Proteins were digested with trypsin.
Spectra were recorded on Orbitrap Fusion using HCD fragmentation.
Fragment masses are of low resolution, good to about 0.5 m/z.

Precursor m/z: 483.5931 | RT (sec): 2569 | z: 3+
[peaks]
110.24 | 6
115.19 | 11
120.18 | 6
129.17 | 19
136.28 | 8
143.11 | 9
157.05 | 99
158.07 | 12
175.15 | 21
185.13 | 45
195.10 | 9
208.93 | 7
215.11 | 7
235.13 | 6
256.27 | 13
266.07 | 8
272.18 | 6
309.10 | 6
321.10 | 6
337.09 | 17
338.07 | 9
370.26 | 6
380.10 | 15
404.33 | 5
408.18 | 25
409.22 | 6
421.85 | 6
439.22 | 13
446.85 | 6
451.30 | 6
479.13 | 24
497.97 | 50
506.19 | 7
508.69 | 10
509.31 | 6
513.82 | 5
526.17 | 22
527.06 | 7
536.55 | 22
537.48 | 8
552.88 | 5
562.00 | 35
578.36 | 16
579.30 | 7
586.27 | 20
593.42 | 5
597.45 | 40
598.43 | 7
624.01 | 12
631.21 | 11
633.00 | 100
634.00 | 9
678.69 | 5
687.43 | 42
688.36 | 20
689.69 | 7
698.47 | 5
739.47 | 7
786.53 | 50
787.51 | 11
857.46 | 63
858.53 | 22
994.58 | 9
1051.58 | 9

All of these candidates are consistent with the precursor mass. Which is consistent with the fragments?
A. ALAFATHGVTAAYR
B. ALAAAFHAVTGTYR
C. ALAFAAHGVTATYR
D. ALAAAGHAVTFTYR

D fits best. Number of matched b and y ions: 8 for A, 12 for B, 11 for C and 18 for D.

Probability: 99%
Fragment ions:
- 110.24: immonium H
- 120.18: immonium F
- 157.05: y1-H2O+ or a2+
- 175.15: y1+
- 185.13: b2+
- 256.27: b3+
- 321.10: y2-NH3+
- 370.26: a5+
- 439.22: y3+
- 497.97: y8++
- 526.17: y9++
- 552.88: y10-H2O++
- 562.00: y10++
- 586.27: y4+
- 597.45: y11++
- 624.01: y12-H2O++
- 633.00: y12++
- 687.43: y5+
- 688.36: y5+ iso1
- 786.53: y6+
- 787.51: y6+ iso1
- 857.46: y7+
- 858.53: y7+ iso1
- 994.58: y8+
- 1051.58: y9+